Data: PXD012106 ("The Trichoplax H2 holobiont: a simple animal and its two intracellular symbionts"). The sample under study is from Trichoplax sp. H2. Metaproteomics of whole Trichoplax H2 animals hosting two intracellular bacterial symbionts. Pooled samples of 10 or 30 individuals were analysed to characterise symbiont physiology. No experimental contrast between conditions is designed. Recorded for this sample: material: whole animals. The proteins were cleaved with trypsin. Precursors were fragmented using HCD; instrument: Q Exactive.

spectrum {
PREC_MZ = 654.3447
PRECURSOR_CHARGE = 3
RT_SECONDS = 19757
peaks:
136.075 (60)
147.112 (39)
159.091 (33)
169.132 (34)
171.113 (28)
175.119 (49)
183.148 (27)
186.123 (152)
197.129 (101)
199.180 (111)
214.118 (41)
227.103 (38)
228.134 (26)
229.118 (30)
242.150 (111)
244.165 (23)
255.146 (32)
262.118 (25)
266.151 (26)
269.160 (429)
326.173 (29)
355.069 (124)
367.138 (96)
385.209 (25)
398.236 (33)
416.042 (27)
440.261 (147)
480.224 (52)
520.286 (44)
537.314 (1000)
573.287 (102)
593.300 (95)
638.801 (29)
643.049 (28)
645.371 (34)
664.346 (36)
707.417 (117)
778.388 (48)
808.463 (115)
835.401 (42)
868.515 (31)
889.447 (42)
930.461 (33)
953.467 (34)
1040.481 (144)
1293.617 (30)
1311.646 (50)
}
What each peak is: 175.119 y1 | 440.261 y4 | 537.314 y5 | 269.160 y5(2+) | 707.417 y7 | 808.463 y8 | 367.138 b3 | 480.224 b4 | 593.300 b5 | 664.346 b6 | 778.388 b7 | 1040.481 b9 | 1311.646 b12 | 255.146 y2-NH3 | 520.286 y5-NH3 | 1293.617 b12-H2O | 171.113 internal GI | 229.118 internal DL | 262.118 internal NF | 266.151 internal PPA
Peptide candidates:
#1 DNHLLANFDLTGIPPAPR, probability 99%
Chemical formula: C88H137N25O26; Precursor mass error: -2.2 ppm; Intensity explained: 65%; Backbone bonds with an ion: 12 of 17; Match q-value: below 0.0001; Measured neutral mass: 1960.012 Da